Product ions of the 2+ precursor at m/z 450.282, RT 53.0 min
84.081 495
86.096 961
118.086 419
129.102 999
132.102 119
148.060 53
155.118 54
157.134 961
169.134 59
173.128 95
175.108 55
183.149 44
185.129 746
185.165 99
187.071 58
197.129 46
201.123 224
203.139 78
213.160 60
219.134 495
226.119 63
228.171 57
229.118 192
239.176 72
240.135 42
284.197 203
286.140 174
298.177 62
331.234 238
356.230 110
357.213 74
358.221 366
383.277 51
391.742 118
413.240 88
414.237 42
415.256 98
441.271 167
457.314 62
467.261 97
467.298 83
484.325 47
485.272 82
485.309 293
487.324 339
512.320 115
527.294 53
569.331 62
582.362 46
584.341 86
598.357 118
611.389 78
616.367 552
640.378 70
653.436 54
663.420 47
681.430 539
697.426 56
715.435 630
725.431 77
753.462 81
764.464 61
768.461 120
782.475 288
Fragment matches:
ion	m/z
y1+ +I	132.102
y2+ +A	203.139
y3+ +K	331.234
y5+ +GV	487.324
y6+ +E	616.367
y7+ +V	715.435
y7++	358.221
b2+ +AL	185.129
b3+ +V	284.197
b4+ +E	413.240
b6+ +GV	569.331
b7+ +K	697.426
b8+ +A	768.461
y6-H2O+	598.357
a2+	157.134
int LV-CO	185.165
int EG	187.071
int VE-CO	201.123
int LV	213.160
int VK	228.171
int VE	229.118
int VEG	286.140
int GVKA	356.230
int EGVK	414.237
immonium K-NH3	84.081
immonium L/I	86.096
Peptide: ALVEGVKAI 99%
Mods: none; Elemental formula: C41H74N10O12; Theoretical neutral mass: 898.5488 Da; Explained intensity: 57%; Bonds covered: 6 of 8; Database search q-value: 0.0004; From protein: Serine/threonine-protein kinase mTOR (MTOR, P42345); Position in protein: 1922-1930; Taxon: Homo sapiens; Measured neutral mass: 898.549 Da; Stretches of unproven order: A1-L2, G5-V6
Probable second peptide in the scan: KLGSVPVTV (2+), giving y1+ 118.086, y2+ 219.134, y4+ 415.256, b5+ 485.309, b6+ 582.362, b7+ 681.430, b8+ 782.475

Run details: Taxonomy: Homo sapiens. The sample: run type: fraction series; strain: SK-N-MC expressing HLA-A*02:01; material: cells; health: Ewing sarcoma; treatment: interferon gamma; dose: 100 IU/mL; time: 24 h; extract: HLA class I peptides (bb7.2 immunoprecipitation); fraction: 8. Protease: none. These are HCD spectra acquired on Orbitrap Fusion.